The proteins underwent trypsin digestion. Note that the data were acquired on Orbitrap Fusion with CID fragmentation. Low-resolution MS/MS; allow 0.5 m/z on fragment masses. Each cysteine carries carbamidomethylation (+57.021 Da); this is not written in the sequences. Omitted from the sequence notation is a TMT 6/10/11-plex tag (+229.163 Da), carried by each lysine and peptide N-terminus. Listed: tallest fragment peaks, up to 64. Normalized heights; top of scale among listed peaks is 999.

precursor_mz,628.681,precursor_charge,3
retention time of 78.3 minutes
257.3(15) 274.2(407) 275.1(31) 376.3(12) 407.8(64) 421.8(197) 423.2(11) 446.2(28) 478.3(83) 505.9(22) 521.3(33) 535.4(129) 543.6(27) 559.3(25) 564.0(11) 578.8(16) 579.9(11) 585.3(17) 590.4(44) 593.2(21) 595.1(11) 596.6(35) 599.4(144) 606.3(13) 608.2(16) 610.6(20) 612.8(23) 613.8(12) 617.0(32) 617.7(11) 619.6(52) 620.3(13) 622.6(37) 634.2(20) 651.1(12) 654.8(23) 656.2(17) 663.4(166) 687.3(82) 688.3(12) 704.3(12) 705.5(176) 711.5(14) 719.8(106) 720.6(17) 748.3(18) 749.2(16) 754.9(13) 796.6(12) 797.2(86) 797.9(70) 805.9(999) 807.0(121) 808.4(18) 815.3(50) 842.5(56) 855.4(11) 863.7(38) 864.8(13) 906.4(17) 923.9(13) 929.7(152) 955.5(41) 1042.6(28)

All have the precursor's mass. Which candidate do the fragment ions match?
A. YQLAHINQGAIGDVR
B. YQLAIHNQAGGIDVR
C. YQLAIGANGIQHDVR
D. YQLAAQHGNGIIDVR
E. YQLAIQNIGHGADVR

The answer is A. Counting the matched b and y ions gives 23 for A, 18 for B, 9 for C, 10 for D and 10 for E.

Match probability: 99%
Fragment assignments:
y(2): 274.2
b(5)++: 421.8
y(4): 446.2
b(6)++: 478.3
b(2): 521.3
b(7)++: 535.4
y(5): 559.3
b(8)++: 599.4
y(12)-H2O++: 617.0
b(10)++: 663.4
y(7): 687.3
y(7) iso1: 688.3
b(4): 705.5
b(11)++: 719.8
b(13)-H2O++: 797.2
b(13)++: 805.9
y(8): 815.3
b(5): 842.5
y(9): 929.7
b(6): 955.5
y(10): 1042.6